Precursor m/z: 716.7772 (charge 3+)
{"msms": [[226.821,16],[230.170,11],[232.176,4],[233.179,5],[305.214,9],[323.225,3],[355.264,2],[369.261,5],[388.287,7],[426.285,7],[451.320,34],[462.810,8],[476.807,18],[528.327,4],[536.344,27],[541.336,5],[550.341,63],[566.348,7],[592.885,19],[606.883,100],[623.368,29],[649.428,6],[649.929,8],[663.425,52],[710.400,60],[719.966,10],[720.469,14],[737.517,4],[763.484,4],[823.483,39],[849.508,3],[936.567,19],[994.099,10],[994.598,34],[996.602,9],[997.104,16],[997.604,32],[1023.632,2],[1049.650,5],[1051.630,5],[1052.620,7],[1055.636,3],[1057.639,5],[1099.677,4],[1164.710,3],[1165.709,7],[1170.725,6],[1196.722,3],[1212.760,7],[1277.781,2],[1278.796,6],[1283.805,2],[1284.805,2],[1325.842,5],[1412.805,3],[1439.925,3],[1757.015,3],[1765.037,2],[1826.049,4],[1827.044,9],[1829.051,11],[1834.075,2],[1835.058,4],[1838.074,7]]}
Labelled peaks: 305.21 whole tag | 369.26 b(1)++ | 426.29 b(2)++ | 451.32 y(1) | 476.81 b(3)++ | 541.34 b(4)-H2O++ | 550.34 b(4)++ | 566.35 y(2) | 606.88 b(5)++ | 623.37 y(3) | 663.43 b(6)++ | 710.40 y(4) | 719.97 b(7)++ | 720.47 b(7)++ isotope | 737.52 b(1) | 763.48 b(8)++ | 823.48 y(5) | 849.51 b(10)++ | 936.57 y(6) | 1049.65 y(7) | 1099.68 b(4) | 1196.72 y(8) | 1212.76 b(5) | 1325.84 b(6)
Sequence: (+304.21)-K(+304.21)NTFLIISGDK(+304.21)
Confidence: firm
Modified residues: a TMTpro tag on the N-terminus, a TMTpro tag on K1 and a TMTpro tag on K11; Chemical formula: C80[13C]21H169N17[15N]6O26; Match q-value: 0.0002; Protein: Putative transcriptional regulator (Bd3465, Q6MHS5); Position in protein: 8-18; Organism: Bdellovibrio bacteriovorus; Neutral mass: 2147.310 Da; Order taken from the database: none

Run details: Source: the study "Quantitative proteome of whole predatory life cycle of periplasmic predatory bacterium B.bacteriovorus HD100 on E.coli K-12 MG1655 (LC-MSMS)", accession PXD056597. The sample originates from Bdellovibrio bacteriovorus HD100. Sample details: strain: HD100 and K-12 MG1655; material: cell pellet; genotype: wild type; medium: Ca/HEPES buffer. Protein digestion was performed with trypsin. The experiment used Orbitrap Fusion Lumos as its mass spectrometer.